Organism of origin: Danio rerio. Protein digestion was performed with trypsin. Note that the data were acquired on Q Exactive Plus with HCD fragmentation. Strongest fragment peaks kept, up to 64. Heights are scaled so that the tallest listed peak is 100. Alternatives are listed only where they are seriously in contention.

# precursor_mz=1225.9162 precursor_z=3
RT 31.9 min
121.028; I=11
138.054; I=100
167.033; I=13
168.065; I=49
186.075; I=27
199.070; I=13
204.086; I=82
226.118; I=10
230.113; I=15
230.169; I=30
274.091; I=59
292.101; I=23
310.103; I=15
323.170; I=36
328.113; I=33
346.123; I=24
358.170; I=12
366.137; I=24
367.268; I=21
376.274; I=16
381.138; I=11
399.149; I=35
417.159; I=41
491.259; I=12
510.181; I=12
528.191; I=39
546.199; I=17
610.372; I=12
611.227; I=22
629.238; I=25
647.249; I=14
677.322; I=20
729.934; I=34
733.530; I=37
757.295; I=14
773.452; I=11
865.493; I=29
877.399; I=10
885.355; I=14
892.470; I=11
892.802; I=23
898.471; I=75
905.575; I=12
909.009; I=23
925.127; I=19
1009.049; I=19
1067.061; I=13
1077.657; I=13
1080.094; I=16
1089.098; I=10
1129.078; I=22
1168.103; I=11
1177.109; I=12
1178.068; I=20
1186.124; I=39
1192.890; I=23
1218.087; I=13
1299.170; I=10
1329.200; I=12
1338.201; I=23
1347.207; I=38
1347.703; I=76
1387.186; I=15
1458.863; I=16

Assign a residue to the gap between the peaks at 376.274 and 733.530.
Taking the difference yields 357.256, in agreement with lysine (K) with a TMT 6/10/11-plex tag, residue mass 357.258.

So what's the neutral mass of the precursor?
The calculation (m/z − 1.00728) × 3 returns 3674.727 Da.

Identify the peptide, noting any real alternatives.
  (ac)-SSEAET(ph)QQPPQPAADAESPSSPAAAATAGDK(tmt)K(tmt) (strong, 85%)
  (ac)-S(ph)SEAETQQPPQPAADAESPSSPAAAATAGDK(tmt)K(tmt) (very weak, 5%)
The site of the modification is ambiguous.

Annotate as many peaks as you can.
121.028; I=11 ?
138.054; I=100 ?
167.033; I=13 ?
168.065; I=49 ?
186.075; I=27 ?
199.070; I=13 b_2-18
204.086; I=82 ?
226.118; I=10 ?
230.113; I=15 int. TAG
230.169; I=30 tag ion
274.091; I=59 ?
292.101; I=23 ?
310.103; I=15 ?
323.170; I=36 int. QPP
328.113; I=33 b_3-18
346.123; I=24 b_3
358.170; I=12 ?
366.137; I=24 ?
367.268; I=21 y_2^2+
376.274; I=16 y_1
381.138; I=11 ?
399.149; I=35 b_4-18
417.159; I=41 b_4
491.259; I=12 int. PPQPA
510.181; I=12 ?
528.191; I=39 b_5-18
546.199; I=17 b_5
610.372; I=12 y_8^2+
611.227; I=22 ?
629.238; I=25 b_6-98
647.249; I=14 ?
677.322; I=20 ?
729.934; I=34 y_11^2+
733.530; I=37 y_2
757.295; I=14 b_7-98
773.452; I=11 y_12^2+
865.493; I=29 y_14^2+
877.399; I=10 ?
885.355; I=14 b_8-98
892.470; I=11 ?
892.802; I=23 ?
898.471; I=75 ?
905.575; I=12 y_4
909.009; I=23 y_15^2+
925.127; I=19 ?
1009.049; I=19 y_17^2+
1067.061; I=13 ?
1077.657; I=13 y_6
1080.094; I=16 ?
1089.098; I=10 ?
1129.078; I=22 y_20-17^2+
1168.103; I=11 ?
1177.109; I=12 y_21-18^2+
1178.068; I=20 ?
1186.124; I=39 y_21^2+
1192.890; I=23 ?
1218.087; I=13 ?
1299.170; I=10 ?
1329.200; I=12 ?
1338.201; I=23 y_24-18^2+
1347.207; I=38 y_24^2+
1347.703; I=76 y_24^2+ M+1
1387.186; I=15 ?
1458.863; I=16 y_11

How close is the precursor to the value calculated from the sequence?
Theoretical m/z = 1225.9191, thus error = -2.4 ppm.